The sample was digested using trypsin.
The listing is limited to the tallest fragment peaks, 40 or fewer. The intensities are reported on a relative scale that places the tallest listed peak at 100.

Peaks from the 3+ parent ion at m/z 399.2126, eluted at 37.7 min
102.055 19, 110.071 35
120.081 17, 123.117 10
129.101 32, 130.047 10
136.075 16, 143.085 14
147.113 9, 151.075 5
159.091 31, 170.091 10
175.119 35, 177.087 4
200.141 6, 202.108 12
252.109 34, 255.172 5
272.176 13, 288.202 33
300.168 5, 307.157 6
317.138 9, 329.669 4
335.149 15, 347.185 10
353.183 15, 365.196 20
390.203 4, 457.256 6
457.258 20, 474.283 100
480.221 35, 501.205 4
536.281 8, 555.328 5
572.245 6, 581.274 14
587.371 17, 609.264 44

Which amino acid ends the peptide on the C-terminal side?
Arginine, written R.

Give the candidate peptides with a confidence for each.
HNIDELWLR
Certainty: firm

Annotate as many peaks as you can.
175.119 → y1
288.202 → y2
474.283 → y3
587.371 → y4
252.109 → b2
365.196 → b3
480.221 → b4
609.264 → b5
457.256 → y3-NH3
347.185 → b3-H2O
102.055 → imm. E
110.071 → imm. H
159.091 → imm. W

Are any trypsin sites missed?
Zero.

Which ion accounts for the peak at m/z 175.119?
The signal at m/z 175.119 corresponds to y1, namely the last residue (R), charge 1+.

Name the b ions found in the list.
b2, b3, b4 and b5.

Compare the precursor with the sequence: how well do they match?
The expected m/z is 399.2121, making the error +1.2 ppm.